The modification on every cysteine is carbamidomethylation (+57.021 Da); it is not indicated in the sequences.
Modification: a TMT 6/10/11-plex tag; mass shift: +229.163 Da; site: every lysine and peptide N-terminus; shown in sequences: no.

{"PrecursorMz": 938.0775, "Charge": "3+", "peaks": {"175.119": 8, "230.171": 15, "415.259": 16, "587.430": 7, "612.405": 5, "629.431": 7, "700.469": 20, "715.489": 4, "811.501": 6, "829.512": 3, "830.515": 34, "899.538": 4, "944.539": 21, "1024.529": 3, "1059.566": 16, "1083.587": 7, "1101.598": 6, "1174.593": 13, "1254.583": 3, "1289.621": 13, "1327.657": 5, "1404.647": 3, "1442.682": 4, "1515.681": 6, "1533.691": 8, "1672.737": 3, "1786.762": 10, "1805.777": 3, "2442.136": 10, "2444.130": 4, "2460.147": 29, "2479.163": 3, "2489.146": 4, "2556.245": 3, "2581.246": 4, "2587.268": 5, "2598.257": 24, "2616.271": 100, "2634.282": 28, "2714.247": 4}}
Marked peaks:
175.119 → y1
230.171 → tag ion
415.259 → y5^2
587.430 → b1
612.405 → y3-NH3
629.431 → y3
700.469 → y4
715.489 → b2
811.501 → y5-H2O
829.512 → y5
830.515 → b3
899.538 → b4-H3PO4
944.539 → y6
1059.566 → y7
1174.593 → y8
1289.621 → y9
1404.647 → y10
1515.681 → y11-H2O
1533.691 → y11
Match: KQDS(ph)S(ph)DEDDDDDEAPKR [0.99]
PTMs: phosphorylation on S4 and phosphorylation on S5
Formula: C99[13C]12H179N26[15N]3O51P2
Theoretical neutral mass: 2811.2094 Da
Precursor error: +0.5 ppm
Intensity explained: 45%
Cleavages seen: 13 of 16
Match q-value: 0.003
Protein: Chromodomain-helicase-DNA-binding protein 2 (CHD2, O14647)
Organism: Homo sapiens
Precursor neutral mass: 2811.211 Da

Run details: Source organism: Homo sapiens. The proteins had been digested by trypsin. Spectra were acquired on Q Exactive HF-X. Multiply charged fragments may be listed at their singly charged m/z, since the data were charge-deconvoluted.